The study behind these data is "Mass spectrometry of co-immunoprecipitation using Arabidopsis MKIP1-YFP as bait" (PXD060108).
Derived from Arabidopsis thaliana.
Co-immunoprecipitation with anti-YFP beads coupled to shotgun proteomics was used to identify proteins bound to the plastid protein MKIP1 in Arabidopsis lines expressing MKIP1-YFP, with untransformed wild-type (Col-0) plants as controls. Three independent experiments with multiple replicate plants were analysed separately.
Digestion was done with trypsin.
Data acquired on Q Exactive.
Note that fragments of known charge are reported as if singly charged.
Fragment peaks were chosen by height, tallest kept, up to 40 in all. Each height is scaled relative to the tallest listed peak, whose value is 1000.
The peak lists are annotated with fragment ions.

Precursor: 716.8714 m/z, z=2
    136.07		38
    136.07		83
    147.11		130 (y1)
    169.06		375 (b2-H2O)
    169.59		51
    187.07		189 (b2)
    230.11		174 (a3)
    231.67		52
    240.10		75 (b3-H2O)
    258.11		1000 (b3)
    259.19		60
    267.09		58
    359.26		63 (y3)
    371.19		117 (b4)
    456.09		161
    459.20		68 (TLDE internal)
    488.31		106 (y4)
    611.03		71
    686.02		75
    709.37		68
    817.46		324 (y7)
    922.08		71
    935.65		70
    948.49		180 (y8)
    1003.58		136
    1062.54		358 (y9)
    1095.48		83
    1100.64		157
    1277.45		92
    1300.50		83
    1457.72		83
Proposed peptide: (+42.01)-SGALNMTLDEIVK [99%]
Theoretical neutral mass: 1431.7279 Da
Error: +0.2 ppm
Intensity explained: 68%
Bond coverage: 8 of 12
Observed mass: 1431.728 Da